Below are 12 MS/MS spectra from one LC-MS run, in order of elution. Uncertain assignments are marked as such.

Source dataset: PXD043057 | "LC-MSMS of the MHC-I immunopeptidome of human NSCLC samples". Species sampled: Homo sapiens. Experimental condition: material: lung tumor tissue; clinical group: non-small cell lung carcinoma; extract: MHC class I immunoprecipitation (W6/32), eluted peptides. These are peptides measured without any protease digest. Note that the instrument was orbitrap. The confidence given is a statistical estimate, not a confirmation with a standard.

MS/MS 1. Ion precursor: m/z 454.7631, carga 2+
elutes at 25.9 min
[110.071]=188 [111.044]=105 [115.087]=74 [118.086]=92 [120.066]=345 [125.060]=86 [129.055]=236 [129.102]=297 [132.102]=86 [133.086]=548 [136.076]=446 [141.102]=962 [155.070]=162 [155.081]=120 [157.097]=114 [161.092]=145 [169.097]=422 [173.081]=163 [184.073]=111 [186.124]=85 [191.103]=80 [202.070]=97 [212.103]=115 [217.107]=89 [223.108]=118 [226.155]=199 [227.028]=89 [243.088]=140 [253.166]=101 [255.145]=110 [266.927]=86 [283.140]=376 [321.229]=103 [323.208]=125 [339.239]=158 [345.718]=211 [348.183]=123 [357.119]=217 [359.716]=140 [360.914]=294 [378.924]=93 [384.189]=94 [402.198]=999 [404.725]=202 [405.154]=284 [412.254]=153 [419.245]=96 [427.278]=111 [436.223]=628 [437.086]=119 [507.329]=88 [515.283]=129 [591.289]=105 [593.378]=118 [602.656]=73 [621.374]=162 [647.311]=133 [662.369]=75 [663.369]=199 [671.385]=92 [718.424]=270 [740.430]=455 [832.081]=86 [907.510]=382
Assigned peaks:
  120.066 y1
  141.102 a2
  169.097 b2
  191.103 y2
  212.103 int PGG
  283.140 int PGGA
  323.208 int PPK
  339.239 int PKI
  359.716 b8 2+
  384.189 y5-H2O
  402.198 y5
  419.245 y9 2+
  507.329 b5
  515.283 y6
  718.424 b8
  740.430 y8
Peptide: APPKIPGGAT
Chance of being right: 95%
Other possibilities: nothing close

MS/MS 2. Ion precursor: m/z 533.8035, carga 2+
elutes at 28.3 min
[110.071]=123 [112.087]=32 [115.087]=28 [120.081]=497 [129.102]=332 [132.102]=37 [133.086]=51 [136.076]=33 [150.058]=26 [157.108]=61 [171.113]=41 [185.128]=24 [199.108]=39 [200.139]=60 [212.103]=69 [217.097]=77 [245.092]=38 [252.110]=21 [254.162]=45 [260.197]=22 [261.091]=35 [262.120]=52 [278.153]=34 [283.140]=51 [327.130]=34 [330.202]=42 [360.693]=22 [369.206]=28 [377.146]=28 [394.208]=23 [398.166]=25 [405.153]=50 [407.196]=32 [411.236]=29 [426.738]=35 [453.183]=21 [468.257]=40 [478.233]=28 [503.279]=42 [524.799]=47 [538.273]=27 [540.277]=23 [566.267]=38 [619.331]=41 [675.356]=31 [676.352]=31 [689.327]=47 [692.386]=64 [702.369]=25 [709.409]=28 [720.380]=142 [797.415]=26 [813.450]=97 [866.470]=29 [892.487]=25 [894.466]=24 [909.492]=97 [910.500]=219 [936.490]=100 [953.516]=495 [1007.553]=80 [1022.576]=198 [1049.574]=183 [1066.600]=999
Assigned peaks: none
Peptide: no confident match

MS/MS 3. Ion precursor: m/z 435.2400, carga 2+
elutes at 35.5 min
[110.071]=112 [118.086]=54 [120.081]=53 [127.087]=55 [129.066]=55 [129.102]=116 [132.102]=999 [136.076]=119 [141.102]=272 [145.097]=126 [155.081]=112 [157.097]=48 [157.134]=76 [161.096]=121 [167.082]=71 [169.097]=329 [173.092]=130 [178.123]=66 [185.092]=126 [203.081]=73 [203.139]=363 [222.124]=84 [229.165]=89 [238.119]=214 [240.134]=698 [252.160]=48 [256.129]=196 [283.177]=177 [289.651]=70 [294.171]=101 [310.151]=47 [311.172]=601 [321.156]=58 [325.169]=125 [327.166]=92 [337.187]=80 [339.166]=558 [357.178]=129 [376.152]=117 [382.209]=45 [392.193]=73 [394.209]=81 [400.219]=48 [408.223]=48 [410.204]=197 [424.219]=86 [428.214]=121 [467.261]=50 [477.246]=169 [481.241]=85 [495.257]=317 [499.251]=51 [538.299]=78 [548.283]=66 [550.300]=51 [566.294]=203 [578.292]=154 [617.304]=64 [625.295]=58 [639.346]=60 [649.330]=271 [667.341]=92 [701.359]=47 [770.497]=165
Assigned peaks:
  132.102 y1
  141.102 a2
  145.097 int AT-CO
  155.081 int AT-H2O
  157.097 int PS-CO
  167.082 int PS-H2O
  169.097 b2
  173.092 int AT
  185.092 int PS
  203.139 y2
  222.124 b3-H2O
  238.119 int APS-H2O
  240.134 b3
  256.129 int APS
  283.177 a4
  311.172 b4
  327.166 int AAPS
  337.187 int PAAP
  357.178 int PSAT
  408.223 b5
  424.219 int PAAPS
  428.214 int PSATA
  467.261 a6
  477.246 b6-H2O
  495.257 b6
  538.299 a7
  548.283 b7-H2O
  566.294 b7
  639.346 a8
  649.330 b8-H2O
  667.341 b8
Peptide: APAAPSATAL
Chance of being right: 98%
Other possibilities: nothing close

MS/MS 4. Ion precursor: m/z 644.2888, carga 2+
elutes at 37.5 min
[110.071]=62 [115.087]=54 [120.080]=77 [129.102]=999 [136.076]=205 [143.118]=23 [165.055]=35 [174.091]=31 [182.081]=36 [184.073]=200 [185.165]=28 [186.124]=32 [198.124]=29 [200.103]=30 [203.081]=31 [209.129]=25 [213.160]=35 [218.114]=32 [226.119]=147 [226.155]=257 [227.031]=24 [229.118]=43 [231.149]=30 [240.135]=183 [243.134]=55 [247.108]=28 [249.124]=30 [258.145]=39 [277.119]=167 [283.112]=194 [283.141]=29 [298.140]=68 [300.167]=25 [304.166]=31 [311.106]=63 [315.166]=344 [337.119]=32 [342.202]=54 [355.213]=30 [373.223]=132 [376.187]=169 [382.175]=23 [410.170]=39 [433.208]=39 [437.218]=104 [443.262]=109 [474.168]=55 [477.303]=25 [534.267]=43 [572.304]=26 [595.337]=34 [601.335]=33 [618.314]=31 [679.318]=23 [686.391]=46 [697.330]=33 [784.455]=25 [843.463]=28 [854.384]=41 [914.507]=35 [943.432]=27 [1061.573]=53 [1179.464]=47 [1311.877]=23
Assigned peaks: none
Peptide: unidentified
Several fragments fit a peptide of similar m/z: PKFEVIEKPQA (2+, m/z 643.36): y2 218.114, b2 226.155, y3 315.166, b3 373.223, y4 443.262, y5 572.304, b5 601.335, y7 784.455, b7 843.463

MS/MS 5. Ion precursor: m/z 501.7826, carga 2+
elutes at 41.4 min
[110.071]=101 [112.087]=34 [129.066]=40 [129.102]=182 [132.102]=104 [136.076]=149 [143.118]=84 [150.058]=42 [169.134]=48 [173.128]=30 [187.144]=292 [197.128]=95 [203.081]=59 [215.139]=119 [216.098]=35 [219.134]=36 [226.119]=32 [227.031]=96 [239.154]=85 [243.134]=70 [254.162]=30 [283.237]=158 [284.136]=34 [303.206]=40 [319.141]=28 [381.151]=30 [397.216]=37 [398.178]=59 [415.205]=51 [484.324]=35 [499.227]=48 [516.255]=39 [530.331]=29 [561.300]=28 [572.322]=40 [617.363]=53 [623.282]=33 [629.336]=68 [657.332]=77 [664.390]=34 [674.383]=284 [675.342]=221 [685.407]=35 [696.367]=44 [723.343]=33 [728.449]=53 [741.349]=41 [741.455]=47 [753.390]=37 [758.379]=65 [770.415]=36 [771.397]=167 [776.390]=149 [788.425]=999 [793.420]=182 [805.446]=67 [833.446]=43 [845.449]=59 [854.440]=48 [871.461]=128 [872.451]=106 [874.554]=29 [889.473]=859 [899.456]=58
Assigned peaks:
  112.087 immonium R-NH3
  132.102 y1
  187.144 a2
  197.128 b2-H2O
  215.139 b2
  216.098 int TN
  243.134 y2-H2O
  415.205 int NGSR
  530.331 y4
  617.363 y5
  629.336 b6
  674.383 y6
  770.415 y7-H2O
  771.397 y7-NH3
  788.425 y7
  854.440 b8-NH3
  871.461 b8
  872.451 y8-NH3
  889.473 y8
Peptide: ITNGSRIEI
Chance of being right: 99%
Other possibilities: nothing close

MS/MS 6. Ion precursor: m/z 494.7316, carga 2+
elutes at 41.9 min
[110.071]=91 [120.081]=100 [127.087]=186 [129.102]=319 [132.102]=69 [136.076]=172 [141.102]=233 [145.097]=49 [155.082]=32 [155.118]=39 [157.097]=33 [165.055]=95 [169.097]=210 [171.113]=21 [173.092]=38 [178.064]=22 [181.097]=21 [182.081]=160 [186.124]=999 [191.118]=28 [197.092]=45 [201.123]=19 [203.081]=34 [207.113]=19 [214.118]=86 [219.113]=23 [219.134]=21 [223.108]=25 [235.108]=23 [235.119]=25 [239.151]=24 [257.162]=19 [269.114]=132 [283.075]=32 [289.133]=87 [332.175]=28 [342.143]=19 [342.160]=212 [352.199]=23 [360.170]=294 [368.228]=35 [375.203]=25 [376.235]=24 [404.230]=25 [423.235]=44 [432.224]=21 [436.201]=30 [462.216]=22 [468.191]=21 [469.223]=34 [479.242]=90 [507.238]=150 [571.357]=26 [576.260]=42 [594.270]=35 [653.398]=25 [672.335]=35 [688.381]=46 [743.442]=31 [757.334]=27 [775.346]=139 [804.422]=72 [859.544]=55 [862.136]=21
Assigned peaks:
  120.081 immonium F
  136.076 immonium Y
  182.081 y1
  186.124 a2
  197.092 b2-NH3
  214.118 b2
  257.162 int GKA
  269.114 y2
  289.133 a3
  360.170 int CGKA
  404.230 int GKAF
  672.335 y6
  757.334 y7-H2O
  775.346 y7
Peptide: NVCGKAFSY
Chance of being right: 80%
Other possibilities: none of these - 20%

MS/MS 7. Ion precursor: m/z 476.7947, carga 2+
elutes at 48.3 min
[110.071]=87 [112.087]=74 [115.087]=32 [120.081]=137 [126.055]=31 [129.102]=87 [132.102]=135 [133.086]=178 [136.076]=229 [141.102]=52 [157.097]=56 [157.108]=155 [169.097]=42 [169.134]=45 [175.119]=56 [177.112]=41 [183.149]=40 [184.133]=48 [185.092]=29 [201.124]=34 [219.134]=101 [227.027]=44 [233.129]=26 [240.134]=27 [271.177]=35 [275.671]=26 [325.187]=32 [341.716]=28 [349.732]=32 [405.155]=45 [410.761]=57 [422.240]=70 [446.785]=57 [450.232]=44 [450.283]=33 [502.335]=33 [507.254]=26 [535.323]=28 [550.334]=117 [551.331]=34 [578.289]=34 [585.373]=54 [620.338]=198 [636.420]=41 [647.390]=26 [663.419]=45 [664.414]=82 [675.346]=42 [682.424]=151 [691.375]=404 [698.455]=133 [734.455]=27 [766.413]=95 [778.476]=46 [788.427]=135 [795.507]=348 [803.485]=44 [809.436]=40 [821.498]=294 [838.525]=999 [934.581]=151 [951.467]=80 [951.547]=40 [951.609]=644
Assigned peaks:
  132.102 y1
  201.124 y2-H2O
  219.134 y2
  275.671 b5 2+
  550.334 b5
  663.419 b6
  734.455 b7
Peptide: KPPVQIASL
Chance of being right: 75%
Other possibilities: none of these - 25%

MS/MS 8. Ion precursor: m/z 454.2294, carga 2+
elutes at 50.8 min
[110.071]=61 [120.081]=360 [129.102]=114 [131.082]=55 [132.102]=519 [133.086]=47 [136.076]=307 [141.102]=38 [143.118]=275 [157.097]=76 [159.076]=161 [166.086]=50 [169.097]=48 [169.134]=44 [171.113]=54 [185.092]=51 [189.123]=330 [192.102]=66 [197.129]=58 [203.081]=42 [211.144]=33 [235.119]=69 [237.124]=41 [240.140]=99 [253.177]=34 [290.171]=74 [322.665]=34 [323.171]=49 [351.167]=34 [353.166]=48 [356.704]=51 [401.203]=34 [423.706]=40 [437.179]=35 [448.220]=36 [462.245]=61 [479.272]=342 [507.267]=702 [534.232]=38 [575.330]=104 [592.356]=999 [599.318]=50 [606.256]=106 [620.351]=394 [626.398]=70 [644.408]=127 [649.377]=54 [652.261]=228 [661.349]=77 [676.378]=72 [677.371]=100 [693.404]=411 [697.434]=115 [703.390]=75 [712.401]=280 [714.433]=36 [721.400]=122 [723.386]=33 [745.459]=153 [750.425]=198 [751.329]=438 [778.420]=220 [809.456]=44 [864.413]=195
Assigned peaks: none
Peptide: no peptide assigned

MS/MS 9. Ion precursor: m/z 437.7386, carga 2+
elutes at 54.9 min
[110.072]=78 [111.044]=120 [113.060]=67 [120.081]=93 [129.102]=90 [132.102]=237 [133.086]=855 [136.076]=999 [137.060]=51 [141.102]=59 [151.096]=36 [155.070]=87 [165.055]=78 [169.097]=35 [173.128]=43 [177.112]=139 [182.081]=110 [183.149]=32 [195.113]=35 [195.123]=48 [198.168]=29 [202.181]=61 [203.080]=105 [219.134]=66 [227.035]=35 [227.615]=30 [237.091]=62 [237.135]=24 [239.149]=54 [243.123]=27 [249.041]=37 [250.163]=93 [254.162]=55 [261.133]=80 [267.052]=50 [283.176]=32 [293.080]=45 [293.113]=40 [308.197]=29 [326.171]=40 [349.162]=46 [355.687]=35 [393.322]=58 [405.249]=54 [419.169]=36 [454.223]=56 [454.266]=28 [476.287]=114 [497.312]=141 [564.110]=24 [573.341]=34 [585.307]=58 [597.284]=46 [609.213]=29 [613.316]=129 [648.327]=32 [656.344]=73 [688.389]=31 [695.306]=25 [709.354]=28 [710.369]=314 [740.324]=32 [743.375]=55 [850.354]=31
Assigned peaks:
  132.102 y1
  219.134 y2
  454.266 b4
  585.307 b5
  656.344 b6
  743.375 b7
Peptide: KPDLMASL
Chance of being right: 65%
Other possibilities: none of these - 35%

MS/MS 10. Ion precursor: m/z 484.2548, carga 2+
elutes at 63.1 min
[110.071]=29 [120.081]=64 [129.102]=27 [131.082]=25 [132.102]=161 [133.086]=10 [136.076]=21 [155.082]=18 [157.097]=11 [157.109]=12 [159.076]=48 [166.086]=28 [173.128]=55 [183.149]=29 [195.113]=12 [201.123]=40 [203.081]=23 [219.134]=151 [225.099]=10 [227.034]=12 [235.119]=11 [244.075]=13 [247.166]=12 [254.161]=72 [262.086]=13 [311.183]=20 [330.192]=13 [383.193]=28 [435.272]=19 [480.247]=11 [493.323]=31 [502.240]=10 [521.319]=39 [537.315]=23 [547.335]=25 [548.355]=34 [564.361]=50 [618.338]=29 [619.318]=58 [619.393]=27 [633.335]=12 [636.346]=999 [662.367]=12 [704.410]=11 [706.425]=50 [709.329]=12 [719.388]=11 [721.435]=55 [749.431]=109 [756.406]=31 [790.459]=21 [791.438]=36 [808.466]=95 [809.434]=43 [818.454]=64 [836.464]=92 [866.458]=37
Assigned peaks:
  120.081 immonium F
  131.082 a2
  159.076 b2
  166.086 y1
  244.075 b3-H2O
  262.086 b3
  435.272 y3
  548.355 y4
  619.393 y5
  706.425 y6
  809.434 y7
  866.458 y8
Peptide: TGCSAILRF
Chance of being right: 90%
Other possibilities: nothing close

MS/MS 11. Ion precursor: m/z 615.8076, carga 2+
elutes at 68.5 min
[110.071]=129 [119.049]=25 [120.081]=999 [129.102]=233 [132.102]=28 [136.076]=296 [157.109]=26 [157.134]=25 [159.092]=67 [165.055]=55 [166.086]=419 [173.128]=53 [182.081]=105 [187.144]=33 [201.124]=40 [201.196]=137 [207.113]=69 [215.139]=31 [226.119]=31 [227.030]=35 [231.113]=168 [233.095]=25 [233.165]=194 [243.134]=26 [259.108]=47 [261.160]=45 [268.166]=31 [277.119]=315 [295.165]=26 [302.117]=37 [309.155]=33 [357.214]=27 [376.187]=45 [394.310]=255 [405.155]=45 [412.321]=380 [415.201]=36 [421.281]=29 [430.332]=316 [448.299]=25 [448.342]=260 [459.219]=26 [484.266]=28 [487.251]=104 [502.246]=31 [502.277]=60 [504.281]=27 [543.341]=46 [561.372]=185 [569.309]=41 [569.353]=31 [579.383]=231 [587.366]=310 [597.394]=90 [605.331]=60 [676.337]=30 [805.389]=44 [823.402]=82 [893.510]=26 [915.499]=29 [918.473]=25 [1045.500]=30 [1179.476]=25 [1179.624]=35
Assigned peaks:
  120.081 immonium F
  166.086 y1
  233.165 a2
  261.160 b2
  277.119 y2-H2O
  357.214 int LDK
  376.187 b3
  487.251 b4-NH3
  504.281 b4
  605.331 b5
  805.389 b7-H2O
  823.402 b7
  918.473 b8-H2O
Peptide: FLDKTMSIEF
Chance of being right: 95%
Other possibilities: nothing close

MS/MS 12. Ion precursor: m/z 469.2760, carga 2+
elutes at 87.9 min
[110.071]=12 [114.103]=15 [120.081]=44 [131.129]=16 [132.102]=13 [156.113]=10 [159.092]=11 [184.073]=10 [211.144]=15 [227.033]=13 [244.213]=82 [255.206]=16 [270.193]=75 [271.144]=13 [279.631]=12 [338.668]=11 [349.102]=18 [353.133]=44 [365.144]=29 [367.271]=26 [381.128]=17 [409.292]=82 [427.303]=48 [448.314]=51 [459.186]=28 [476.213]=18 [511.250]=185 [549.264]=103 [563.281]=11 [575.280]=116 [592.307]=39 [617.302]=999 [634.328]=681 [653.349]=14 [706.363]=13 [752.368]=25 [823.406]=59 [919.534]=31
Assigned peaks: none
Peptide: unidentified